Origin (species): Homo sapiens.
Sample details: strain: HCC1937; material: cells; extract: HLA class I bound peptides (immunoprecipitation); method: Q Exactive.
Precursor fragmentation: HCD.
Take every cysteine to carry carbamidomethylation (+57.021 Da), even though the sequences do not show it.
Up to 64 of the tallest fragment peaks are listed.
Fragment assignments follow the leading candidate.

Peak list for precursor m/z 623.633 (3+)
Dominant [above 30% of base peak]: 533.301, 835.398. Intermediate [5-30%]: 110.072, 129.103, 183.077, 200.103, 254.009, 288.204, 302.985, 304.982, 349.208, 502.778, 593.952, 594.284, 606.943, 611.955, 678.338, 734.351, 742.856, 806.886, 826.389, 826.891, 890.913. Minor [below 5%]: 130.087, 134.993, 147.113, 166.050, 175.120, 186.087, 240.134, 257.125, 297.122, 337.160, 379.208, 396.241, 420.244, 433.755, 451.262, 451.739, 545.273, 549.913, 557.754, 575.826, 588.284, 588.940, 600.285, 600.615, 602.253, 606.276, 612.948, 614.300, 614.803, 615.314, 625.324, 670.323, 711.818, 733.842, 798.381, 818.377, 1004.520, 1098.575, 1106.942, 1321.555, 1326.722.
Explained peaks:
y14 2+: 835.398
b2-NH3: 183.077
b2: 200.103
y12 2+: 742.856
y14-NH3 2+: 826.891
y11 2+: 678.338
y15-NH3 2+: 890.913
y1-H2O: 129.103
y3: 349.208
y14-H2O 2+: 826.389
y12-NH3 2+: 734.351
H immonium: 110.072
y13 2+: 806.886
y13-NH3 2+: 798.381
y10 2+ isotope: 614.803
y10 2+: 614.300
b3: 257.125
int(QHA): 337.160
int(QG): 186.087
y4: 420.244
y1: 147.113
y9: 1098.575
y1-NH3: 130.087
Shortlist:
  AQGQEQEQERQHATTK | confident
Chemical formula: C74H121N27O30 | Matched intensity: 54% | Bonds covered: 9 of 15 | Source protein: E3 ubiquitin-protein ligase RNF25 (RNF25, Q96BH1) | Protein positions: 175-190 | Taxon: Homo sapiens | Measured neutral mass: 1867.877 Da